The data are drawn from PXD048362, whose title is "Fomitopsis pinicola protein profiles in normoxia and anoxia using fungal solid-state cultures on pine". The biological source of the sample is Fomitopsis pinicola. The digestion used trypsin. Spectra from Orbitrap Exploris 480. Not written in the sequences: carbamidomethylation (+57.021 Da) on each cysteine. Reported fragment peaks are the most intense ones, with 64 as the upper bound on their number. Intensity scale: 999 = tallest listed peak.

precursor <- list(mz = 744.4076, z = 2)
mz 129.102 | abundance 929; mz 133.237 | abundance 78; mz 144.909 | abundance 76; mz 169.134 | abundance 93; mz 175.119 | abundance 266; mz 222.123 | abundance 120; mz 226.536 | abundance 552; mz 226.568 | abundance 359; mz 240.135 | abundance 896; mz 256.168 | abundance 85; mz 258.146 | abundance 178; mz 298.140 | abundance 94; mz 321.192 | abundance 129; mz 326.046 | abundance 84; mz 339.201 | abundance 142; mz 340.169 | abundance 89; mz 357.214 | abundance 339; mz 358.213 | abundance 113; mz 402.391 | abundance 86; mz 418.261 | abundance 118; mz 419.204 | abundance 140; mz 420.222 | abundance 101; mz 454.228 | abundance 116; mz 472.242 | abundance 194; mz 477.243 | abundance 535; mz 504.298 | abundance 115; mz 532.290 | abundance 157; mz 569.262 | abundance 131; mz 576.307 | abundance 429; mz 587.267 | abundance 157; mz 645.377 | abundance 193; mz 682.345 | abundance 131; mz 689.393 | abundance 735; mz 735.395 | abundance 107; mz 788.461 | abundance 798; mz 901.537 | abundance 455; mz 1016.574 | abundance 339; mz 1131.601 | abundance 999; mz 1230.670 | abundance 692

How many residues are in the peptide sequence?
Peptide length = 14 residues.

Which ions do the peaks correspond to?
- 175.119: y1
- 240.135: b2-H2O
- 258.146: b2
- 339.201: b3-H2O
- 357.214: b3
- 420.222: y4
- 454.228: b4-H2O
- 472.242: b4
- 477.243: y5
- 569.262: b5-H2O
- 576.307: y6
- 587.267: b5
- 682.345: b6-H2O
- 689.393: y7
- 735.395: p-H2O++
- 788.461: y8
- 901.537: y9
- 1016.574: y10
- 1131.601: y11
- 1230.670: y12

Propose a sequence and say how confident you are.
EKVDDIVLVGGSTR - firm, 99%

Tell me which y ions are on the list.
y1, y4, y5, y6, y7, y8, y9, y10, y11 and y12.

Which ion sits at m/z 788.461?
The peak at m/z 788.461 belongs to y8, i.e. the last 8 residues (VLVGGSTR), charge 1+.

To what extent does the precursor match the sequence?
+1.0 ppm, based on a calculated m/z of 744.4068.

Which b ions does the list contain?
b2, b3, b4 and b5.